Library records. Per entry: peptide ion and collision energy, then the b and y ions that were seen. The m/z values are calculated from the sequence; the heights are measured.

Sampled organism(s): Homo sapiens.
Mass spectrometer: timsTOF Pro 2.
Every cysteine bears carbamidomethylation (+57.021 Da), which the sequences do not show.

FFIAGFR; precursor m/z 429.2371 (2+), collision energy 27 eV
295.144 10 b2
379.209 30 y3
450.246 39 y4
563.330 100 y5
710.398 56 y6

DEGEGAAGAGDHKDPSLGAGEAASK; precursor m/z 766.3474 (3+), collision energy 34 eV
245.077 62 b2
302.098 38 b3
376.219 39 y4
431.141 82 b4
488.162 16 b5
494.259 54 y11²⁺
534.205 90 b12²⁺
559.199 43 b6
562.283 58 y6
630.237 35 b7
633.320 25 y7
684.349 37 y14²⁺
687.258 16 b8
690.342 33 y8
741.863 51 y15²⁺
747.808 28 b16²⁺
758.295 48 b9
770.374 67 y16²⁺
803.426 21 y9
834.403 100 y18²⁺
869.921 50 y19²⁺
890.458 5 y10
933.951 43 y21²⁺
987.511 34 y11
998.472 40 y22²⁺
1026.983 59 y23²⁺
1067.402 29 b12
1102.537 19 y12
1310.524 5 b14
1494.609 32 b16

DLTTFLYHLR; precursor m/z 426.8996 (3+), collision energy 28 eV
288.203 55 y2
424.742 72 y6²⁺
475.266 100 y7²⁺
588.325 48 y4
701.409 64 y5
848.478 37 y6
949.525 46 y7

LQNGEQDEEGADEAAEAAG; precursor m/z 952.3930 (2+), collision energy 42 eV
347.156 95 y4
542.257 100 b5
670.315 33 b6
733.300 15 y8
785.342 42 b7
804.337 7 y9
861.358 34 y10
914.385 68 b8
1043.428 59 b9
1100.449 47 b10
1171.486 31 b11
1415.556 15 b13
1486.593 53 b14
1557.630 31 b15
1686.672 34 b16

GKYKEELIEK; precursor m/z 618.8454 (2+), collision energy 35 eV
502.324 69 y4
606.325 90 b5
631.366 94 y5
735.367 12 b6
760.409 78 y6
848.451 29 b7
888.504 92 y7
961.535 44 b8
1051.567 60 y8
1090.578 100 b9

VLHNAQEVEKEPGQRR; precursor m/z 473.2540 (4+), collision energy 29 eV
464.262 38 b4
500.270 84 y8²⁺
535.299 54 b5
549.804 100 y9²⁺
613.353 83 y5
614.326 43 y10²⁺
678.355 56 y11²⁺
713.873 95 y12²⁺
770.895 67 y13²⁺
792.400 83 b7

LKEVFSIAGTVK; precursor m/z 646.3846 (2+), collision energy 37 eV
242.186 54 b2
371.229 68 b3
404.250 49 y4
470.297 45 b4
475.287 45 y5
588.372 31 y6
675.404 51 y7
704.398 27 b6
817.482 45 b7
822.472 99 y8
888.519 28 b8
921.540 39 y9
945.540 61 b9
1050.583 100 y10
1145.656 28 b11
1178.678 14 y11

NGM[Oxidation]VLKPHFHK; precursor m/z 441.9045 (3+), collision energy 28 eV
284.172 38 y2
319.107 53 b3
431.240 83 y3
453.769 74 y7²⁺
503.303 93 y8²⁺
531.260 66 b5
568.299 70 y4
576.821 100 y9²⁺
605.332 70 y10²⁺
665.352 58 y5
793.447 38 y6
906.531 49 y7
1005.599 15 y8

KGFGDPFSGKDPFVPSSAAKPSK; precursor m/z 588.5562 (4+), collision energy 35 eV
333.192 20 b3
390.214 30 b4
436.745 84 y9²⁺
459.293 43 y4
505.241 83 b5
530.330 60 y5
568.772 76 b11²⁺
601.367 17 y6
602.293 33 b6
617.299 59 b12²⁺
688.399 67 y7
690.833 100 b13²⁺
740.367 47 b14²⁺
749.362 66 b7
775.431 57 y8
836.394 50 b8
872.484 45 y9
893.415 59 b9
911.444 40 b18²⁺
981.502 60 y19²⁺
1021.510 50 b10
1136.537 34 b11
1215.673 36 y12
1330.700 33 y13

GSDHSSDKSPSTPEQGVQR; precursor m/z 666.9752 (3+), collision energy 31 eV
407.214 100 y7²⁺
457.738 73 y8²⁺
549.781 35 y10²⁺
686.238 71 b7
799.340 67 b16²⁺
801.890 60 y15²⁺
813.421 38 y7
814.333 39 b8
901.365 89 b9
914.469 41 y8
1001.501 58 y9
1186.497 24 b12